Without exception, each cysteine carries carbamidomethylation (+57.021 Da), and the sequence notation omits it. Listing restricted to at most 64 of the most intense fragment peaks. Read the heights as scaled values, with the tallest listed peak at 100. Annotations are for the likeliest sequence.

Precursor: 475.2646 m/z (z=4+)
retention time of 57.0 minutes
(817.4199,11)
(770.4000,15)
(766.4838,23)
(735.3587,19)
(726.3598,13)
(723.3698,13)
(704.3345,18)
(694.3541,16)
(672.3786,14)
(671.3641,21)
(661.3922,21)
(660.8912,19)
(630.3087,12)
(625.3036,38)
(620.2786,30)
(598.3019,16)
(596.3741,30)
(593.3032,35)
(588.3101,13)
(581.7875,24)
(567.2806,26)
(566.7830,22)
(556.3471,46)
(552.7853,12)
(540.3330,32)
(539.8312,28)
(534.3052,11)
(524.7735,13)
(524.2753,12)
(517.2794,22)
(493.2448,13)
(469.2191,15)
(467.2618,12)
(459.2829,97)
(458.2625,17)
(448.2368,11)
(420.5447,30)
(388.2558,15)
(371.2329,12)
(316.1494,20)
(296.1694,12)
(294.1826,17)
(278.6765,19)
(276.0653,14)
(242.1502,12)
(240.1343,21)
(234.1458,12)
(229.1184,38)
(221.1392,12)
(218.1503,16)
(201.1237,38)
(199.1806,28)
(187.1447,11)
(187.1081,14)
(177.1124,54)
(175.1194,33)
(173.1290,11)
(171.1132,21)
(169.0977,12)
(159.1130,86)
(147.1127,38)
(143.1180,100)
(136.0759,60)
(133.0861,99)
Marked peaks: 147.1127 y1 +K, 218.1503 y2 +A, 159.1130 y3^2 +V, 388.2558 y4 +A, 556.3471 y6 +PA, 278.6765 y6^2, 766.4838 y8 +PL, 517.2794 b5, 493.2448 b9^2, 566.7830 b10^2 +F, 448.2368 b12^3 +PL, 201.1237 y2-NH3, 371.2329 y4-NH3, 240.1343 internal PAA, 242.1502 internal AGI, 469.2191 internal FPSH, 567.2806 b10^2 isotope
Peptide matches:
* M[Oxidation]KAGIFPSHFPLPAAVAK - highly likely, 90%
Modified residues: oxidation on M1
Chemical formula: C90H140N22O21S
Theoretical neutral mass: 1897.0284 Da
Precursor error: +0.5 ppm
Bond coverage: 8 of 17
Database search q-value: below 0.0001
Protein: Ankyrin-2 (ANK2, Q01484)
Protein's organism: Homo sapiens
Measured neutral mass: 1897.029 Da
Order taken from the database: M1-I5, F6-H9, P11-L12, P13-A14

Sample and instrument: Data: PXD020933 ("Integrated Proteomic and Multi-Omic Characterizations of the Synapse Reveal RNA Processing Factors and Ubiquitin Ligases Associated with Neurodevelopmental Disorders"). The study covers Homo sapiens and Mus musculus. Digestion protease: trypsin. For these measurements the instrument was Q Exactive and fragmentation was done by HCD.